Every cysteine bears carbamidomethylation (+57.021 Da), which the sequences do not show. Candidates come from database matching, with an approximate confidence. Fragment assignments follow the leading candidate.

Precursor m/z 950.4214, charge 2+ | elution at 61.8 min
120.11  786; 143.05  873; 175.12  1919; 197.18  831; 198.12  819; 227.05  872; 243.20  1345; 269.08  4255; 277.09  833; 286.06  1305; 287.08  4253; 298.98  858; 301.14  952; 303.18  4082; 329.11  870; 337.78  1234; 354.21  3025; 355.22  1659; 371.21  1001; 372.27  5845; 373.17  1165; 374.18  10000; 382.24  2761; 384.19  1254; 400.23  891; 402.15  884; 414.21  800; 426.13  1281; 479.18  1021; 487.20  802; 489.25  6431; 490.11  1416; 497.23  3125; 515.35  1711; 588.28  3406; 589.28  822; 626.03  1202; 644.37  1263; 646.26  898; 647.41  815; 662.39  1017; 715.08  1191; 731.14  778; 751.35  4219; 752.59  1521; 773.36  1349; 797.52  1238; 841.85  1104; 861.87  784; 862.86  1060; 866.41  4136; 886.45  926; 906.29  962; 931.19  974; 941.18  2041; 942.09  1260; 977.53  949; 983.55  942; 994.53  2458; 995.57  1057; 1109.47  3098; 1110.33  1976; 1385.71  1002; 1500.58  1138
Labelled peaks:
mz,ion
175.12,y1
588.28,y6
751.35,y7
866.41,y8
994.53,y9
1109.47,y10
1385.71,y12
1500.58,y13
886.45,y16 2+
287.08,b4
400.23,b5
515.35,b6
662.39,b7
906.29,b9
269.08,b4-H2O
382.24,b5-H2O
497.23,b6-H2O
644.37,b7-H2O
773.36,b8-H2O
372.27,a5
487.20,a6
120.11,F immonium
589.28,y6 iso1
995.57,y9 iso1
1110.33,y10 iso1
Call: AGTGIDFEDQDYIDAGGR
Reliability: confident
Elemental formula: C80H118N22O32
Mass error: -0.0 ppm
Bond coverage: 11 of 17
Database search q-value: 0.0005
Observed mass: 1898.828 Da

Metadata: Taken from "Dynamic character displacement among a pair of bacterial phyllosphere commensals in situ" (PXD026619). Organisms in this study: Rhizobium sp. Leaf68 and Sphingomonas sp. Leaf257. Two leaf commensal bacteria, Sphingomonas Leaf257 and Rhizobium Leaf68, were recovered from Arabidopsis phyllosphere after mono- or co-colonization and their proteomes compared. Growth on agar served as a reference to in planta conditions. The aim was to test whether co-occurrence shifts proteome allocation. Digestion was done with trypsin. Acquisition: HCD on Orbitrap Fusion. The fragment scans are low resolution (about ±0.5 m/z).